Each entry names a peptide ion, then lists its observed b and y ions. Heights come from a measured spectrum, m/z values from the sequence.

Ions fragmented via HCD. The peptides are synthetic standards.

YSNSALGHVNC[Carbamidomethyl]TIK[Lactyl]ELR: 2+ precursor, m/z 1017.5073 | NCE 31
[175.119, 100%] y1
[929.448, 99%] b9
[617.362, 85%] y4
[288.203, 62%] y2
[417.246, 56%] y3
[1398.716, 50%] y11
[830.379, 50%] b8
[693.320, 31%] b7
[699.862, 23%] y11²⁺
[523.215, 22%] b5
[365.146, 21%] b3
[636.299, 20%] b6
[1203.521, 14%] b11
[671.351, 13%] y10²⁺
[251.103, 12%] b2
[452.178, 10%] b4
[831.493, 7%] y6
[652.788, 6%] b12²⁺
[1204.635, 5%] y9
[730.446, 5%] y5
[465.227, 4%] b9²⁺

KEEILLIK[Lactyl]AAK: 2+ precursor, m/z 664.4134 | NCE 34
[828.555, 100%] y7
[1070.682, 90%] y9
[489.303, 78%] y4
[1199.725, 70%] y10
[715.471, 64%] y6
[602.387, 62%] y5
[147.113, 56%] y1
[941.639, 43%] y8
[289.187, 33%] y3
[258.145, 30%] b2
[218.150, 30%] y2
[839.524, 28%] b7
[726.440, 26%] b6
[500.271, 25%] b4
[387.187, 23%] b3
[613.356, 16%] b5
[1039.640, 10%] b8
[1110.677, 9%] b9
[1181.714, 8%] b10

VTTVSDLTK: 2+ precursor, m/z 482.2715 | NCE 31
[201.123, 100%] b2
[763.420, 76%] y7
[147.113, 53%] y1
[563.304, 34%] y5
[864.467, 32%] y8
[662.372, 25%] y6
[248.160, 10%] y2
[361.245, 8%] y3
[476.271, 7%] y4
[488.271, 6%] b5
[382.213, 6%] y7²⁺
[302.171, 2%] b3
[432.737, 1%] y8²⁺

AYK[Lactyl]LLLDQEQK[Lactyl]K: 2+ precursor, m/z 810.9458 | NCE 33
[435.224, 100%] b3
[1073.584, 56%] y8
[960.500, 52%] y7
[847.416, 41%] y6
[1186.668, 40%] y9
[347.229, 26%] y2
[732.389, 17%] y5
[548.308, 17%] b4
[604.330, 13%] y4
[475.287, 13%] y3
[235.108, 12%] b2
[147.113, 8%] y1
[1386.784, 8%] y10
[661.392, 7%] b5
[774.476, 2%] b6
[693.896, 1%] y10²⁺

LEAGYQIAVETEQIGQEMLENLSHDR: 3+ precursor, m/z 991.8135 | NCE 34
[1428.654, 100%] y12
[243.134, 52%] b2
[1114.531, 38%] y9
[514.237, 37%] y4
[175.119, 33%] y1
[741.364, 33%] y6
[870.406, 32%] y7
[983.490, 32%] y8
[1243.574, 29%] y10
[1541.738, 29%] y13
[1430.675, 28%] y25²⁺
[427.205, 17%] y3
[627.321, 17%] y5
[371.186, 12%] y6²⁺
[371.193, 12%] b4
[1669.796, 12%] y14
[1371.632, 11%] y11
[314.171, 11%] b3
[290.146, 11%] y2
[771.372, 8%] y13²⁺
[662.314, 8%] b6
[534.256, 7%] b5
[1899.886, 6%] y16
[846.436, 5%] b8
[1798.839, 5%] y15
[775.398, 5%] b7
[622.290, 3%] y10²⁺
[1014.968, 3%] y17²⁺
[1100.021, 2%] y19²⁺
[714.830, 2%] y12²⁺

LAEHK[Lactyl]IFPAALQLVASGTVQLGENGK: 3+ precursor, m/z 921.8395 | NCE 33
[575.816, 100%] b10²⁺
[911.499, 99%] b7
[1150.625, 84%] b10
[1160.591, 76%] y12
[504.241, 62%] y5
[1002.521, 57%] y10
[1089.553, 54%] y11
[764.430, 54%] b6
[617.325, 44%] y6
[1263.710, 39%] b11
[632.358, 38%] b11²⁺
[696.388, 37%] b12²⁺
[1259.659, 34%] y13
[540.298, 32%] b9²⁺
[651.346, 31%] b5
[1079.588, 29%] b9
[752.930, 26%] b13²⁺
[318.177, 26%] y3
[745.384, 24%] y7
[1391.768, 18%] b12
[844.452, 16%] y8
[945.500, 14%] y9
[185.128, 13%] b2
[1372.743, 13%] y14
[204.134, 12%] y2
[147.113, 12%] y1
[447.220, 10%] y4
[504.779, 9%] b8²⁺
[456.253, 7%] b7²⁺
[1504.852, 7%] b13
[802.464, 6%] b14²⁺
[451.230, 4%] b4
[1008.551, 4%] b8